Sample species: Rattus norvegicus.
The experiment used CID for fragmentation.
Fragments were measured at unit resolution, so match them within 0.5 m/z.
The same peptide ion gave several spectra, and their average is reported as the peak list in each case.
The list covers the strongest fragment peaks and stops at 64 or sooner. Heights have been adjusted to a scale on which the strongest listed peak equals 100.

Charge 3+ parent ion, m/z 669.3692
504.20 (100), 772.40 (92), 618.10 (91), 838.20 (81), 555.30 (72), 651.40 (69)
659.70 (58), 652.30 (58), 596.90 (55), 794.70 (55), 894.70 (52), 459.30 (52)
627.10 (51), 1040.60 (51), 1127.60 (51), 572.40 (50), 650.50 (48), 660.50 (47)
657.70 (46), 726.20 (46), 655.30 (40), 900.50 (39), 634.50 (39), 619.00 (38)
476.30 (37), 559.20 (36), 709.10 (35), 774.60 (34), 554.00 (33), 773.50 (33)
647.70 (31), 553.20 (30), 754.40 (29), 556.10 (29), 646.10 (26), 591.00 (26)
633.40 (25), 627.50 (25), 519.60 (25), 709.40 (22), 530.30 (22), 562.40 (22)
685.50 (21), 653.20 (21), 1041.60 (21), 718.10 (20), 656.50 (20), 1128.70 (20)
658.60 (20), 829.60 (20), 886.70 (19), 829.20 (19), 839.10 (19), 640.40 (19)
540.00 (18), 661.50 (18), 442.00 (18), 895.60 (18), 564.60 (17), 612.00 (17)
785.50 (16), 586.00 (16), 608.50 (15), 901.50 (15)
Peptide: AFLSHVVSQHQSLLGNIR
ID confidence: 0.99
PTMs: none
Elemental formula: C89H144N28O25
Calculated monoisotopic mass: 2005.0857 Da
Intensity explained: 37%
Bond coverage: 12 of 17
Protein's organism: Rattus norvegicus
Order not shown by the fragments: A1-F2, S8-Q9, G15-R18
Identified fragments: y4 at 459.30 | y9²⁺ at 519.60 | b10²⁺ at 554.00 | y15³⁺ at 559.20 | y5 at 572.40 | y16³⁺ at 596.90 | y11²⁺ at 627.10 | b6 at 655.30 | y6 at 685.50 | b13²⁺ at 718.10 | y13²⁺ at 726.20 | b7 at 754.40 | y7 at 772.40 | y7 isotope at 773.50 | b14²⁺ at 774.60 | y14²⁺ at 794.70 | y15²⁺ at 838.20 | y16²⁺ at 894.70 | y8 at 900.50 | y8 isotope at 901.50